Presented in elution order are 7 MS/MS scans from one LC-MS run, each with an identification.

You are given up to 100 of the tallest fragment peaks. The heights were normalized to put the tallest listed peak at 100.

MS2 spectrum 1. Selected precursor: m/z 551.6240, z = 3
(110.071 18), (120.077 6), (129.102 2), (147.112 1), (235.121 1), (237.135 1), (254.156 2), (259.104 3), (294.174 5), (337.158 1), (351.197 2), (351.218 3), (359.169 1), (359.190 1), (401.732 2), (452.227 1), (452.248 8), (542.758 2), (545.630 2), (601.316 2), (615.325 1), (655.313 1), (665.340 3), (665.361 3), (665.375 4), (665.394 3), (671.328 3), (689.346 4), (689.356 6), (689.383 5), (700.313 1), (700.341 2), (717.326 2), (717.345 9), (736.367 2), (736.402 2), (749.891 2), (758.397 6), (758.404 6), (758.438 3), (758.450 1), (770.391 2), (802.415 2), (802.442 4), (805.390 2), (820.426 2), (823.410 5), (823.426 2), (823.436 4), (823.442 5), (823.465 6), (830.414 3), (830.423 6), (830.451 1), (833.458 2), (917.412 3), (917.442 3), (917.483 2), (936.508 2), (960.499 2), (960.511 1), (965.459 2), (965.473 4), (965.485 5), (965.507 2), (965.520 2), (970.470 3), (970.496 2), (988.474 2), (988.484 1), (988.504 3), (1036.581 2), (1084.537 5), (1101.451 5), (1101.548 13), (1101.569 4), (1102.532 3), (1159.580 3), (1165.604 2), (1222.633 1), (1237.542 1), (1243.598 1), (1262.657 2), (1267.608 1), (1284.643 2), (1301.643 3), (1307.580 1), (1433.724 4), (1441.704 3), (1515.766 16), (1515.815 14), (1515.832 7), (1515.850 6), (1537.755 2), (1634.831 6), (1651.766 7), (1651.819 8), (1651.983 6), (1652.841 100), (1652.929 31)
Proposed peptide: HPRYYISANVTGFK
Confidence: 0.99
Close rivals: n/a
Fragment matches: 110.071 = imm(H) | 129.102 = y1-H2O | 147.112 = y1 | 235.121 = b2 | 294.174 = y2 | 351.197 = y3 | 359.169 = b5++ | 452.248 = y4 | 542.758 = b9-H2O++ | 545.630 = precursor-H2O+++ | 601.316 = b10++ | 665.361 = y6 | 671.328 = b12-H2O++ | 689.346 = a5 | 700.313 = b5-NH3 | 717.345 = b5 | 736.402 = y7 | 749.891 = y13-NH3++ | 758.404 = y13++ | 802.442 = a6 | 805.390 = y8-H2O | 823.426 = y8 | 830.423 = b6 | 917.483 = b7 | 936.508 = y9 | 960.499 = a8 | 970.496 = b8-H2O | 988.504 = b8 | 1084.537 = b9-H2O | 1102.532 = b9 | 1262.657 = y11 | 1284.643 = b11-H2O | 1515.815 = y13 | 1652.841 = precursor

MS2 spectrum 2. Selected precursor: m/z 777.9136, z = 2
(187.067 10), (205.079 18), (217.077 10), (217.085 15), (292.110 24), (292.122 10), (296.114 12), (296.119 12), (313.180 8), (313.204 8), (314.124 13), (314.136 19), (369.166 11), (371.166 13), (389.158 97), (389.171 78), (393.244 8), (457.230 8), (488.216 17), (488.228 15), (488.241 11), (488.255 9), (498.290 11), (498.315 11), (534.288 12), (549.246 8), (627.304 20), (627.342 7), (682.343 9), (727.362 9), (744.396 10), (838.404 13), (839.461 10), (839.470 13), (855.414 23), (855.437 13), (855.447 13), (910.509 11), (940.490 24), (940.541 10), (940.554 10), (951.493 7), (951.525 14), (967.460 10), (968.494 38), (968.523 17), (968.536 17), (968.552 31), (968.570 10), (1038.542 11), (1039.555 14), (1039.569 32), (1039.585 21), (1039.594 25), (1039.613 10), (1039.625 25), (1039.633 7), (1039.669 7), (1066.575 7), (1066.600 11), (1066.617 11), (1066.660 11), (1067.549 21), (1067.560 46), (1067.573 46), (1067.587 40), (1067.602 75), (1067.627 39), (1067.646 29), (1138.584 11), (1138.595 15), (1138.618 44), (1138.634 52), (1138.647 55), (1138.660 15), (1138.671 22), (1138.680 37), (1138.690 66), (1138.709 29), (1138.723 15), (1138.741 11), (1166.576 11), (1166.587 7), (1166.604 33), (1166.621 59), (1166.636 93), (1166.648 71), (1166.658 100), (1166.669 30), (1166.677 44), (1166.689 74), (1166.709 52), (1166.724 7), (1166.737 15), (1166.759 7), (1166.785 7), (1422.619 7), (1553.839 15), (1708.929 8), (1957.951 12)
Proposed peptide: VELRDNQLVVPSEG
Confidence: 0.90
Close rivals: n/a
Fragment matches: 187.067 = y2-H2O | 205.079 = y2 | 292.110 = y3 | 371.166 = y4-H2O | 389.171 = y4 | 488.241 = y5 | 498.315 = b4 | 534.288 = b9++ | 727.362 = b6 | 838.404 = b7-NH3 | 855.437 = b7 | 951.493 = b8-NH3 | 968.523 = b8 | 1039.594 = a9 | 1067.587 = b9 | 1138.660 = a10 | 1166.648 = b10

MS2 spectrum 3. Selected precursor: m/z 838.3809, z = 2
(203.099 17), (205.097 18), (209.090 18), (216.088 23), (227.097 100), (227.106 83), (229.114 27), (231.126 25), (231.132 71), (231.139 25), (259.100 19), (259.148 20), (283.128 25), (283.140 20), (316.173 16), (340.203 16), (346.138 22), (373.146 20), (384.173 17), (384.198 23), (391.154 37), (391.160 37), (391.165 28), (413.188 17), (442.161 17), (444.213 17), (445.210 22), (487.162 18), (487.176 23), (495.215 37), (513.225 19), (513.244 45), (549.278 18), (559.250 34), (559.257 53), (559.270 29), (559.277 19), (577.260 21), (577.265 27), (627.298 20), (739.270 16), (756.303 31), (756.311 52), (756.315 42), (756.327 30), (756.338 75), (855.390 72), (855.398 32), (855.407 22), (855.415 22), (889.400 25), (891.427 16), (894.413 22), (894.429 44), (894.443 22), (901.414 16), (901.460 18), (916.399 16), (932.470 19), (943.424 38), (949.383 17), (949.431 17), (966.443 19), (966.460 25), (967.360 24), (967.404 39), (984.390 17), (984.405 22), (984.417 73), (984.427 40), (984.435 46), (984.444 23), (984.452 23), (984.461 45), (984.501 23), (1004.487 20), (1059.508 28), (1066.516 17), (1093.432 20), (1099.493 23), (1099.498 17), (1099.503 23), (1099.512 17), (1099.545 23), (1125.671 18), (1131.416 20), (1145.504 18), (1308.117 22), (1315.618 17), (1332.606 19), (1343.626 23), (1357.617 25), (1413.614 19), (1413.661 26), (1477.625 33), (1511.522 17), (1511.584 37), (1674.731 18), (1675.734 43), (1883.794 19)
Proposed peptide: FGADSVPANTENEVEP
Confidence: 0.90
Close rivals: n/a
Fragment matches: 205.097 = b2 | 227.106 = y2-H2O | 373.146 = b4-H2O | 391.160 = b4 | 559.250 = b6-H2O | 577.260 = b6 | 943.424 = b10-NH3 | 984.427 = y9-H2O | 1099.493 = y10 | 1413.614 = b14-H2O | 1675.734 = precursor

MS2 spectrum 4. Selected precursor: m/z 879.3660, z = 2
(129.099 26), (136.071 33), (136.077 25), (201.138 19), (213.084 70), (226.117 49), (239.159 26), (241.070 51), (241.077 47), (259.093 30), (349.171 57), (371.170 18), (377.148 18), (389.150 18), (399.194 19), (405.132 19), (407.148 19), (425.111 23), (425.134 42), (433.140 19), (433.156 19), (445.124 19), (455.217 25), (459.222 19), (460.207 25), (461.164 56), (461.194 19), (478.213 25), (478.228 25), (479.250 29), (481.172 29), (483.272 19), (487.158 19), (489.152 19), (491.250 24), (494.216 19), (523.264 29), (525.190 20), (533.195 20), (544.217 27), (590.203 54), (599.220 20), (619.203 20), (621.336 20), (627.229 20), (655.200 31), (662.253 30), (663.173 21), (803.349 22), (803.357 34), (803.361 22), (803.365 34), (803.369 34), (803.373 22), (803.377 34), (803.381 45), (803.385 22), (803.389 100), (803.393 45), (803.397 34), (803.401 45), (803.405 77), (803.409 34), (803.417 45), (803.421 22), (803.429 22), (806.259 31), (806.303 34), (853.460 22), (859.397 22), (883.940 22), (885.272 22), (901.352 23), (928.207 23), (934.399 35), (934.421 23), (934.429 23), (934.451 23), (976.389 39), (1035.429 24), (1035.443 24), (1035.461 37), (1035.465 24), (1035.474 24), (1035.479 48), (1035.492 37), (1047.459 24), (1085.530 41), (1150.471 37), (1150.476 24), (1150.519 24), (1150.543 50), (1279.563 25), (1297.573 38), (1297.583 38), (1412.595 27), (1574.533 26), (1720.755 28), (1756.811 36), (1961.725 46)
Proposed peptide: EESDFDTMPDIESDK
Confidence: 0.90
Close rivals: n/a
Fragment matches: 129.099 = y1-H2O | 241.077 = b2-H2O | 259.093 = b2 | 349.171 = y3 | 460.207 = y4-H2O | 461.194 = y4-NH3 | 478.213 = y4 | 590.203 = b5-H2O | 803.377 = y7 | 934.421 = y8 | 1035.465 = y9 | 1150.476 = y10 | 1279.563 = y11-H2O | 1297.573 = y11 | 1412.595 = y12

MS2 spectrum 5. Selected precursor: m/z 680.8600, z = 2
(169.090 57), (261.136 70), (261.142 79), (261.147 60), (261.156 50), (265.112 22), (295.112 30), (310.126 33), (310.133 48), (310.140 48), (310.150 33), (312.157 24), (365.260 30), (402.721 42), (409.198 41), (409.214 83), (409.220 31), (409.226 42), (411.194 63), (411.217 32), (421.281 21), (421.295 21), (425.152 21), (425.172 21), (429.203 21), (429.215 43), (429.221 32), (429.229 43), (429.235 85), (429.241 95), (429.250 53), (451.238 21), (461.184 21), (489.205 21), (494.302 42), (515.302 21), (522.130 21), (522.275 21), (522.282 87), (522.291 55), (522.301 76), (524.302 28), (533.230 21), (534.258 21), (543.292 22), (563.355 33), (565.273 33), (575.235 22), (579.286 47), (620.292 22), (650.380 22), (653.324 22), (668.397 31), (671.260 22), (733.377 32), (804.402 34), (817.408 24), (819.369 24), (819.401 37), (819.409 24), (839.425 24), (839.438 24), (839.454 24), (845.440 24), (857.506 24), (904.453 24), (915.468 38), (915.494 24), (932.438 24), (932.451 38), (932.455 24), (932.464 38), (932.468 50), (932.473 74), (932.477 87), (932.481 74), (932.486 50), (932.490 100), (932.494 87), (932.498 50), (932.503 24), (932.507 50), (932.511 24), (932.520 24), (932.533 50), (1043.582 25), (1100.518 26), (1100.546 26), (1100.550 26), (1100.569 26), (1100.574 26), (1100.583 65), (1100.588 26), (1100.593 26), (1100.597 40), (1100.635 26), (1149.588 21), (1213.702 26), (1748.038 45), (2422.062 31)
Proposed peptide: LPPDVPNAQPALE
Confidence: 0.90
Close rivals: n/a
Fragment matches: 261.142 = y2 | 411.217 = y4-H2O | 429.235 = y4 | 494.302 = a5 | 522.291 = b5 | 733.377 = b7 | 839.425 = y8 | 915.468 = b9-NH3 | 932.486 = b9 | 1100.574 = b11

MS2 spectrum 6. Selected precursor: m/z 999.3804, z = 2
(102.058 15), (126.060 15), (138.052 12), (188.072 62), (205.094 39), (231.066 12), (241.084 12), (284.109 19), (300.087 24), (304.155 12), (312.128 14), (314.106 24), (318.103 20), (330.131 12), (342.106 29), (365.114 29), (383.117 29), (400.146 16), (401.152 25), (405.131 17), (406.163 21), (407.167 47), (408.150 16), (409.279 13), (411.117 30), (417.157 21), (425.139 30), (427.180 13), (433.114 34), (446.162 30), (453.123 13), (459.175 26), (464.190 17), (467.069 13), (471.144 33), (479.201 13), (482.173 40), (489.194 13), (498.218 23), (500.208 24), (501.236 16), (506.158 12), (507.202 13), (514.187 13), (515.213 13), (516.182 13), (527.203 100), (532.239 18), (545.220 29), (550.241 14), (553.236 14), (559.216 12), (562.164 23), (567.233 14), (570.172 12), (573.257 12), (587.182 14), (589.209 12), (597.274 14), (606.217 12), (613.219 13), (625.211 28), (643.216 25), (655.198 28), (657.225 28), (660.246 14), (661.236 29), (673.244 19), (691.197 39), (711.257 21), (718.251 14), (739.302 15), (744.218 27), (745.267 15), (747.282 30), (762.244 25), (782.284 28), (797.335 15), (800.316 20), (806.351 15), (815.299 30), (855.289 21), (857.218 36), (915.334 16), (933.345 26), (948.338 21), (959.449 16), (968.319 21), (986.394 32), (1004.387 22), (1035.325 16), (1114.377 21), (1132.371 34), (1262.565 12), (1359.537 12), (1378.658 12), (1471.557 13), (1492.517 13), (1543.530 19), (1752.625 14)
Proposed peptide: ESDNVDSADAEEDDSDVW
Confidence: 0.99
Close rivals: n/a
Fragment matches: 102.058 = a1 | 205.094 = y1 | 314.106 = b3-H2O | 330.131 = int AEE | 417.157 = int DSDV | 433.114 = int DDSD | 446.162 = b4 | 527.203 = b5-H2O | 545.220 = b5 | 643.216 = b6-NH3 | 660.246 = b6 | 718.251 = y6-H2O | 747.282 = b7 | 800.316 = b8-H2O | 915.334 = b9-H2O | 933.345 = b9 | 986.394 = b10-H2O | 1004.387 = b10 | 1492.517 = b14

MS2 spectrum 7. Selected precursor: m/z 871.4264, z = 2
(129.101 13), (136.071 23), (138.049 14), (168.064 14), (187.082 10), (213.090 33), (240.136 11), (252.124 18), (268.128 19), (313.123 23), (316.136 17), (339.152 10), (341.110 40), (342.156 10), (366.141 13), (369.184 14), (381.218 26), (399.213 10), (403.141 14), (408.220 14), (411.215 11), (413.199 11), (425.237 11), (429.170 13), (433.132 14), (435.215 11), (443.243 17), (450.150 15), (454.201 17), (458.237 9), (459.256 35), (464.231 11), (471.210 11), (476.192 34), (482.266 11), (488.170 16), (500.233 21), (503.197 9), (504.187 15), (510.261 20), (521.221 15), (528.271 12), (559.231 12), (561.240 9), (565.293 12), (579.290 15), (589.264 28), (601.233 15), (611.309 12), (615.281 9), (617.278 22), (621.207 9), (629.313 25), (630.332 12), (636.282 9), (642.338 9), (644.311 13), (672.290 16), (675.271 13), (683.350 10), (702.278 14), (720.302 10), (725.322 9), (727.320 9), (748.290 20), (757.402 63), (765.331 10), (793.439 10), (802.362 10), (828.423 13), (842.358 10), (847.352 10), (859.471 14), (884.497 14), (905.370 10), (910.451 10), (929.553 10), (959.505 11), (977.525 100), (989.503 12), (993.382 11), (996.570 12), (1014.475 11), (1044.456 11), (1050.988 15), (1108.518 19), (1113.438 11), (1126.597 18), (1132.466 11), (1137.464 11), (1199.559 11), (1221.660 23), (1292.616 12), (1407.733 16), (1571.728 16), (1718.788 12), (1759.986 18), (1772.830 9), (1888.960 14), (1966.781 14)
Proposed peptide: YGNDALMPSLTETKTT
Confidence: 0.99
Close rivals: n/a
Fragment matches: 136.071 = a1 | 316.136 = int MPS | 433.132 = b4-NH3 | 450.150 = b4 | 503.197 = b5-H2O | 504.187 = b5-NH3 | 521.221 = b5 | 528.271 = int PSLTE | 579.290 = y5 | 611.309 = y11++ | 617.278 = b6-NH3 | 629.313 = int PSLTET | 748.290 = b7-NH3 | 765.331 = b7 | 793.439 = y7 | 959.505 = y9-H2O | 977.525 = y9 | 1044.456 = b10-H2O | 1108.518 = y10 | 1221.660 = y11 | 1292.616 = b12 | 1407.733 = y13

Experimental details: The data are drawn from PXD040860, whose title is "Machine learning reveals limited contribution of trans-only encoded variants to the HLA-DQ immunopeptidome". Species sampled: Homo sapiens. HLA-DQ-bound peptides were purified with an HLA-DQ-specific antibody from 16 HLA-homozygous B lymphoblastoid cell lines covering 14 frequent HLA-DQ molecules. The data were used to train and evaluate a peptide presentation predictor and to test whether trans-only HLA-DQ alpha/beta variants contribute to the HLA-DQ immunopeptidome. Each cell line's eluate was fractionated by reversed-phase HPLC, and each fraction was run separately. The sample: run type: fraction series; strain: IHW09031; material: HLA-homozygous B lymphoblastoid cells; medium: RPMI with 15% fetal bovine serum and sodium pyruvate; extract: HLA-DQ-bound peptides (SPVL3 antibody affinity eluate); fraction: RP-HPLC fraction 20. No protease step here; the peptides were measured undigested. Measured on TripleTOF 5600.